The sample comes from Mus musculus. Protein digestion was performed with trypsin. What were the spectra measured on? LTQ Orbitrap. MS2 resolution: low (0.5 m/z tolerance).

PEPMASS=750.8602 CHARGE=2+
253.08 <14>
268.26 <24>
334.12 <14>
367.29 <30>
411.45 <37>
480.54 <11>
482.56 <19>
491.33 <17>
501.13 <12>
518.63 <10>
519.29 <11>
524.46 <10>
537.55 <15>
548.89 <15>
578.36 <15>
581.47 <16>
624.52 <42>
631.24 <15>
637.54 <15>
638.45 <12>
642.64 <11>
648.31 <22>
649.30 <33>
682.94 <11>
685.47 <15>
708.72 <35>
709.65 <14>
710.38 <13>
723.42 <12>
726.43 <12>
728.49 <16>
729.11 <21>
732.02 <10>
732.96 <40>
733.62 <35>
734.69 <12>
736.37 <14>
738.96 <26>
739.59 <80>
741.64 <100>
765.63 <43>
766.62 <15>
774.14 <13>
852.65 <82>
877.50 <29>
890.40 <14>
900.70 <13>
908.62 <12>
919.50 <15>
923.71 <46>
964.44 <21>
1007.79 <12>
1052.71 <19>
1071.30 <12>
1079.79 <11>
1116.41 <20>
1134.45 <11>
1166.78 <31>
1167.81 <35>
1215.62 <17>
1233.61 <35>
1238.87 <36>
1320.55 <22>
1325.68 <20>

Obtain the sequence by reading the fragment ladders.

The precursor at m/z 750.8602 with charge 2+ has a neutral mass of 1499.706 Da.

Start at 19.018 (water plus a proton) and follow the y series from the C-terminus:
y(n) 268.26: +249.24 = a gap of unknown composition
y(n) 367.29: +99.03 = V
y(n) 480.54: +113.25 = L/I
y(n) 537.55: +57.01 = G
y(n) 624.52: +86.97 = S
y(n) 739.59: +115.07 = D
y(n) 852.65: +113.06 = L/I
y(n) 923.71: +71.06 = A
y(n) 1052.71: +129.00 = E
y(n) 1167.81: +115.10 = D
y(n) 1238.87: +71.06 = A
Gap from the last y ion to MH+: 261.84 = possibly D + F, or D + M(+15.99), or M + M, or V + Y (order not shown)

b ions: N-terminus first, starting mass one proton (1.007):
b(n) 334.12: +333.11 = possibly F + W, or M(+15.99) + W (order not shown)
b(n) 578.36: +244.24 = possibly D + E, or F + P, or L/I + M, or M(+15.99) + P (order not shown)
b(n) 649.30: +70.94 = A
b(n) 877.50: +228.20 = possibly D + L/I, or E + V, or M + P, or N + N (order not shown)
b(n) 964.44: +86.94 = S
b(n) 1134.45: +170.01 = possibly A + V, or G + L/I (order not shown)
b(n) 1233.61: +99.16 = V
b(n) 1320.55: +86.94 = S
Remaining mass between the last b ion and MH+ - H2O: 162.15 = a gap of unknown composition

The steps fix [gap 261.84]ADEALDSGLVS[gap 162.15], where a mass stands for residues that they leave open. Each L may be isoleucine.

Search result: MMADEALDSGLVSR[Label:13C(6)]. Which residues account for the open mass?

261.84 Da is MM, whose residues add up to 262.081.
162.15 Da is R[Label:13C(6)], whose residues add up to 162.121.
Its calculated mass is 1499.706 Da, and the precursor gives 1499.706.

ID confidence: firm
What each peak is: 268.26 y2 | 334.12 b3 | 367.29 y3 | 480.54 y4 | 537.55 y5 | 578.36 b5 | 624.52 y6 | 631.24 b6-H2O | 649.30 b6 | 685.47 y13²⁺ | 739.59 y7 | 741.64 precursor-H2O²⁺ | 852.65 y8 | 877.50 b8 | 923.71 y9 | 964.44 b9 | 1052.71 y10 | 1134.45 b11 | 1167.81 y11 | 1215.62 b12-H2O | 1233.61 b12 | 1238.87 y12 | 1320.55 b13